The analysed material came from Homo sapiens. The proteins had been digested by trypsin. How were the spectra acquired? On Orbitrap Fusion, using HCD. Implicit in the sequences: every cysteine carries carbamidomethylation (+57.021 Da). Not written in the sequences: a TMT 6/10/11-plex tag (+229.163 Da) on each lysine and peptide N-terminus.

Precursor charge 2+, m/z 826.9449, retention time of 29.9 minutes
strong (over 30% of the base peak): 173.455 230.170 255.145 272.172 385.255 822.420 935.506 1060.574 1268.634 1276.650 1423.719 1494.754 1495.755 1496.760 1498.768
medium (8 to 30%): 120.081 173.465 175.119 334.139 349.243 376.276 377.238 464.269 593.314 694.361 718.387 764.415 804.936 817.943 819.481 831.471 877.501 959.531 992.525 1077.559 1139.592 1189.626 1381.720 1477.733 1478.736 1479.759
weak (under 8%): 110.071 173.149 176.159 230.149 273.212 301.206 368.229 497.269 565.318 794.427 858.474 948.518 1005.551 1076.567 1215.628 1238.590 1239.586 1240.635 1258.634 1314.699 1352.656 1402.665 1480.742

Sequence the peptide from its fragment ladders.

A precursor at m/z 826.9449 with charge 2+ means a neutral mass of 1651.875 Da.

y ladder (C-terminus first), start = water + proton (19.018):
y1 175.119: +156.101 = R
y2 272.172: +97.053 = P
y3 385.255: +113.083 = L/I
y ion 718.387: +333.132 = a gap that could be F + W, or M(+15.99) + W
y ion 831.471: +113.084 = L/I
y ion 959.531: +128.060 = Q
y ion 1060.574: +101.043 = T
y ion 1189.626: +129.052 = E
y ion 1276.650: +87.024 = S
MH+ exceeds the last y ion by 376.23, corresponding to F with the terminal +229.16

Stepping through the b ions from the N-terminus, beginning from a proton (1.007):
b1 377.238: +376.231 = F with the terminal +229.16
b2 464.269: +87.031 = S
b3 593.314: +129.045 = E
b4 694.361: +101.047 = T
b5 822.420: +128.059 = Q
b6 935.506: +113.086 = L/I
b7 992.525: +57.019 = G
b8 1139.592: +147.067 = F
b9 1268.634: +129.042 = E
b10 1381.720: +113.086 = L/I
Difference between MH+ less water and the last b ion: 253.15 = a gap that could be P + R

For the matched peptide, FSETQIGFEIPR, the calculated mass is 1651.877 Da. These steps cannot tell L from I.

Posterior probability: 0.99
Labelled peaks:
175.119	y1+
272.172	y2+
385.255	y3+
718.387	y6+
831.471	y7+
959.531	y8+
1060.574	y9+
1189.626	y10+
1276.650	y11+
377.238	b1+
464.269	b2+
593.314	b3+
694.361	b4+
822.420	b5+
935.506	b6+
992.525	b7+
1139.592	b8+
1268.634	b9+
1381.720	b10+
255.145	y2-NH3+
368.229	y3-NH3+
497.269	y4-NH3+
1258.634	y11-H2O+
349.243	a1+
565.318	a3+
794.427	a5+
1240.635	a9+
817.943	precursor-H2O++
334.139	GFE internal
120.081	imm(F)
230.170	cleaved tag